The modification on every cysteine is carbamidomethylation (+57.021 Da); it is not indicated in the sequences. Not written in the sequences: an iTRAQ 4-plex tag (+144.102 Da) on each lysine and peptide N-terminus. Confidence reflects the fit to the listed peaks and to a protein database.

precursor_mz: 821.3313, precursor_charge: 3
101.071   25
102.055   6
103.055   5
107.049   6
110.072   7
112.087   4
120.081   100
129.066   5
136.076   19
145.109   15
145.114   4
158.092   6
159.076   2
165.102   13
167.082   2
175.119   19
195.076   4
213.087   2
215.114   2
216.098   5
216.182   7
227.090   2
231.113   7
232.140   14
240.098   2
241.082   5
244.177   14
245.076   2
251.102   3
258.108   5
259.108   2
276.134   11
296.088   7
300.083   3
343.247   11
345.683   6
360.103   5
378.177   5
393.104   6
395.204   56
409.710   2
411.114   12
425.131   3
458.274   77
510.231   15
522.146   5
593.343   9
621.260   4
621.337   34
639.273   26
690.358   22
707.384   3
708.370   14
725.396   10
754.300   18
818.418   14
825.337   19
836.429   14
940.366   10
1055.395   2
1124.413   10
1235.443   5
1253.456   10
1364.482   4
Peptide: VVDYSQFQES[Phospho]DDADEDYGR
Confidence: 99%
Modifications: phosphorylation on S10
Protein match: Nuclear ubiquitous casein and cyclin-dependent kinase substrate 1 (Nucks1, Q80XU3)
Protein's organism: Mus musculus
Residues the ladder does not order: F7-S10
Ions assigned: 101.071 Imm-Q; 102.055 Imm-E; 112.087 Imm-R-NH3; 120.081 Imm-F; 136.076 Imm-Y; 145.109 tag ion; 158.092 y1-NH3; 175.119 y1; 215.114 y2-NH3; 216.098 internal SQ; 216.182 a1; 232.140 y2; 240.098 internal QE-H2O; 244.177 b1; 245.076 internal DE; 251.102 internal YS; 258.108 internal QE; 276.134 internal QF; 343.247 b2; 360.103 internal DED; 378.177 y3-NH3; 395.204 y3; 458.274 b3; 510.231 y4; 593.343 a4; 621.260 y5-H2O; 621.337 b4; 639.273 y5; 690.358 b5-H2O; 708.370 b5; 754.300 y6; 818.418 b6-H2O; 825.337 y7; 836.429 b6; 940.366 y8; 1055.395 y9; 1124.413 y10-H3PO4; 1253.456 y11-H3PO4

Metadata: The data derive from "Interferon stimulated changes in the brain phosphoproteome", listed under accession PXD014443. The sample derives from Mus musculus. Recorded for this sample: material: primary astrocytes; extract: singly phosphorylated peptides; fraction: 2. Digest: trypsin. Data were collected on Q Exactive.